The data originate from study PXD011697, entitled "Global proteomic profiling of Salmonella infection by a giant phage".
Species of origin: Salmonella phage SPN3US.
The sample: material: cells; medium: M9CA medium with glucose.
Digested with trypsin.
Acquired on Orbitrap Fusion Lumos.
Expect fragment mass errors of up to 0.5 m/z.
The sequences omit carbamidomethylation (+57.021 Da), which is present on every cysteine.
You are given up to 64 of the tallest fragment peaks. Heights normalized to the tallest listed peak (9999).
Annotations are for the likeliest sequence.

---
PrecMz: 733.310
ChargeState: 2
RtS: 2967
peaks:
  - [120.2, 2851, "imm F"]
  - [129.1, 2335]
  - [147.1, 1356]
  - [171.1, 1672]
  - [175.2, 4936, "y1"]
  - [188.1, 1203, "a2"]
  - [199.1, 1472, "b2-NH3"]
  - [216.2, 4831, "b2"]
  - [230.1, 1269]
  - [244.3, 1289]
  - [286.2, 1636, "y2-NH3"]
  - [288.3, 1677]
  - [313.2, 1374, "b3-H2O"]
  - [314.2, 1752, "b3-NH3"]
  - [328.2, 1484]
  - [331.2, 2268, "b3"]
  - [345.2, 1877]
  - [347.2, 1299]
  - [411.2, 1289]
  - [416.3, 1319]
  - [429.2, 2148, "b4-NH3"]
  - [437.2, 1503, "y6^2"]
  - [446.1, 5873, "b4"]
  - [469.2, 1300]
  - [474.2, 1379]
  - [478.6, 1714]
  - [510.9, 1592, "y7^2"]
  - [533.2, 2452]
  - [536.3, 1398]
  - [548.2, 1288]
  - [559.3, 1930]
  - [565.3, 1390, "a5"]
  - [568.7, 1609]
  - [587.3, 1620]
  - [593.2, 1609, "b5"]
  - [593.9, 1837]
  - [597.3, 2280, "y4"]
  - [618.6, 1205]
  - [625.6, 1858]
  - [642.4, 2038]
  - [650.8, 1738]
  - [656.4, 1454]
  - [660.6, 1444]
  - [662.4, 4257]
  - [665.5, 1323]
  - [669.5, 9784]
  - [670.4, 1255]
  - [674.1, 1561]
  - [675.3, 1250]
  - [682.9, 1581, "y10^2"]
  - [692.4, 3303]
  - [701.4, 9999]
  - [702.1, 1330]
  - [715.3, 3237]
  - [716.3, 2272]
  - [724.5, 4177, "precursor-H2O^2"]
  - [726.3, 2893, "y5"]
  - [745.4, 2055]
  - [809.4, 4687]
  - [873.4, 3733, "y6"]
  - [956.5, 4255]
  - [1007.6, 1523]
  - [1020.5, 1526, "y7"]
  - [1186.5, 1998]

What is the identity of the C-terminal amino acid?
R, arginine.

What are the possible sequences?
TNDDFFEM[Oxidation]M[Oxidation]KR
Probability correct: 99%

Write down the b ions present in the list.
b2, b3, b4 and b5.

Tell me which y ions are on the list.
y1, y4, y5, y6, y7 and y10.